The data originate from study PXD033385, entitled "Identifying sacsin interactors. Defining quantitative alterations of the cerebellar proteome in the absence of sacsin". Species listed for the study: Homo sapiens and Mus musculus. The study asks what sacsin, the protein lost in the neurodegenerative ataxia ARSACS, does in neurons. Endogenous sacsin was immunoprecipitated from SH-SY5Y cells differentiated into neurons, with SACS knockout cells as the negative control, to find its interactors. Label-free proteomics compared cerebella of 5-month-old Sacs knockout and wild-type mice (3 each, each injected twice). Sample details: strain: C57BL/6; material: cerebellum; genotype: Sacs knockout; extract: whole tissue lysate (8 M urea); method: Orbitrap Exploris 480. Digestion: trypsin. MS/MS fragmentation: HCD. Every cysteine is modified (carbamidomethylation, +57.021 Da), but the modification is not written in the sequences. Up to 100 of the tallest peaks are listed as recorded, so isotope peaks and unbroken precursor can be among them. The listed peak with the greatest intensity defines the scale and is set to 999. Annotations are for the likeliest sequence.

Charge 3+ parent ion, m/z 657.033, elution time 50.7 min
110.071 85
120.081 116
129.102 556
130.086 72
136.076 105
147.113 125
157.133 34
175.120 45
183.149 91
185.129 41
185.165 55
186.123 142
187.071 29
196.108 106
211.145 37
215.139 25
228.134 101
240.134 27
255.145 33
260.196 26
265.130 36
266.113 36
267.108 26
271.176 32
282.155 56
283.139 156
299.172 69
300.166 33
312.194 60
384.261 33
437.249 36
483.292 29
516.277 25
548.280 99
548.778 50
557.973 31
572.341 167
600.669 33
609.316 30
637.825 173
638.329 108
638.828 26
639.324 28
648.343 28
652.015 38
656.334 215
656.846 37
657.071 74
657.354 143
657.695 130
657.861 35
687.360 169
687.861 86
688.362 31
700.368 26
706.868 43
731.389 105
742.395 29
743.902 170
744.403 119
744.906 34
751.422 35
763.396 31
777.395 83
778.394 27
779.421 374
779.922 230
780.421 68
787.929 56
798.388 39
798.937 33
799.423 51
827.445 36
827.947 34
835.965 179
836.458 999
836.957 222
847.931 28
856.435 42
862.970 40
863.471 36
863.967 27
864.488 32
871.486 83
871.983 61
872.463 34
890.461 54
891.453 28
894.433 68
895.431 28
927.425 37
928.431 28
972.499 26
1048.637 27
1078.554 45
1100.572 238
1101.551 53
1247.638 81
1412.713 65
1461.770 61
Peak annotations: 175.120 (y1), 228.134 (b3), 255.145 (y2-NH3), 271.176 (a4), 299.172 (b4), 437.249 (y8^2), 483.292 (b6), 609.316 (y11^2), 637.825 (y12^2), 638.329 (y12^2 isotope), 638.828 (y12^2 2nd isotope), 639.324 (y12^2 3rd isotope), 687.360 (y13^2), 687.861 (y13^2 isotope), 688.362 (y13^2 2nd isotope), 700.368 (y7-NH3), 743.902 (y14^2), 744.403 (y14^2 isotope), 744.906 (y14^2 2nd isotope), 779.421 (y15^2), 779.922 (y15^2 isotope), 780.421 (y15^2 2nd isotope), 827.445 (y16-NH3^2), 827.947 (y16-NH3^2 isotope), 835.965 (y16^2), 862.970 (y17-NH3^2), 863.471 (y17-NH3^2 isotope), 863.967 (y17-NH3^2 2nd isotope), 871.486 (y17^2), 871.983 (y17^2 isotope)
Possible identities:
* GGLALALVGTQDRISASSPR	90%
Modified residues: none; Elemental formula: C83H145N27O28; Theoretical neutral mass: 1968.0752 Da; Matched intensity: 30%; Bond coverage: 9 of 19; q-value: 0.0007